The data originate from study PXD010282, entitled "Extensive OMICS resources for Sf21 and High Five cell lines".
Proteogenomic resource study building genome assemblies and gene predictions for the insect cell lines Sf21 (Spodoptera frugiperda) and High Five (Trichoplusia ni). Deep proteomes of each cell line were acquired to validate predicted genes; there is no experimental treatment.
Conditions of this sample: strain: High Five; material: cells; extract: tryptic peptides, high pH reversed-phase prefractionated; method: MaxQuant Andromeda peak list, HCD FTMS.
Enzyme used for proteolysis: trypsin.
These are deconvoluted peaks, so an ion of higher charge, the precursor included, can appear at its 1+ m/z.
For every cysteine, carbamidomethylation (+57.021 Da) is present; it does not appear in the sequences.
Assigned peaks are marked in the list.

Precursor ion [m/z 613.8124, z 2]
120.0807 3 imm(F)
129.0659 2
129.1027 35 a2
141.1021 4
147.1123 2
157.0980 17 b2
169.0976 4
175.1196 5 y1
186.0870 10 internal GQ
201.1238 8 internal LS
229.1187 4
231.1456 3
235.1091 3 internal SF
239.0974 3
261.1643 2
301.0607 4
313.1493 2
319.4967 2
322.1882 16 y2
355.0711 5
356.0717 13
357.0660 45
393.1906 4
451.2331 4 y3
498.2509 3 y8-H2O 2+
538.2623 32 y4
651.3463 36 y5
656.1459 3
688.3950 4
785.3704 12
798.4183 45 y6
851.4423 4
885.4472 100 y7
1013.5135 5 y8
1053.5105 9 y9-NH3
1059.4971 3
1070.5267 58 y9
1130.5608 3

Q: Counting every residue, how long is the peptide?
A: Length: 11 residues.

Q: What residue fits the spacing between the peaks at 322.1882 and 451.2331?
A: For a gap of 129.0449, the match is glutamate (E), with residue mass 129.0426.

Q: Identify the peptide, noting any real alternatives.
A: {"GVGQSFLSEFR": 0.99}

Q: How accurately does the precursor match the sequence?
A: The calculated m/z equals 613.8118; accordingly, the error equals +0.9 ppm.